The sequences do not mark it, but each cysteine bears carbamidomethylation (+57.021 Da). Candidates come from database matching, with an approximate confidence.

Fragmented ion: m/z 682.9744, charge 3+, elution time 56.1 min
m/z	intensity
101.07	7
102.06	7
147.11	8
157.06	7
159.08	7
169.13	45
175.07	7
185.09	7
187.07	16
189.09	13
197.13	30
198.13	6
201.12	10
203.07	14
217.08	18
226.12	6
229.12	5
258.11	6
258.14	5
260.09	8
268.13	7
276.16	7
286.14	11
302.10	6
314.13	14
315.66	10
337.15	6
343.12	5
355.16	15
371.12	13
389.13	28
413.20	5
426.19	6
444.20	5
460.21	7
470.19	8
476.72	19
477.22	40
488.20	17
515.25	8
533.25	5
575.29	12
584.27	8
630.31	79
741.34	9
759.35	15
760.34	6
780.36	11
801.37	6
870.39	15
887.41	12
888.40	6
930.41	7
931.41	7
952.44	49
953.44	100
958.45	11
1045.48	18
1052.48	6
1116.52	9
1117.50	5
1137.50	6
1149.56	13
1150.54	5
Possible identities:
1. SDGEVPSTSAASAQEPGAEEK (99%)
Explained intensity: 45%; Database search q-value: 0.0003; From protein: SNF2 related chromatin remodeling ATPase 1 (SMARCA1, A0A8V0YU45); Protein positions: 12-32; Taxon: Gallus gallus; Measured neutral mass: 2045.901 Da; Residues whose order the peaks leave open: S1-D2, P6-A10, G17-E19
Fragment annotation:
- 101.07: Q immonium
- 102.06: E immonium
- 147.11: y1
- 175.07: a2
- 203.07: b2
- 226.12: int. PGA
- 258.11: int. GAE
- 258.14: y2-H2O
- 260.09: b3
- 268.13: int. GEV-H2O
- 276.16: y2
- 286.14: int. GEV
- 302.10: int. DGE
- 315.66: y6^2+
- 355.16: int. QEP
- 371.12: b4-H2O
- 389.13: b4
- 444.20: y8^2+
- 460.21: a5
- 470.19: b5-H2O
- 488.20: b5
- 515.25: y5-H2O
- 533.25: y5
- 630.31: y6
- 741.34: y7-H2O
- 759.35: y7
- 780.36: y16^2+
- 870.39: y8-NH3
- 887.41: y8
- 931.41: b10
- 958.45: y9
- 1045.48: y10
- 1116.52: y11

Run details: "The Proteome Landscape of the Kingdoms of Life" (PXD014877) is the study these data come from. Experimental condition: organism: Gallus gallus; fraction: high-pH fraction 7. Enzyme used for proteolysis: trypsin. Tandem mass spectra were obtained on Q Exactive by means of HCD fragmentation.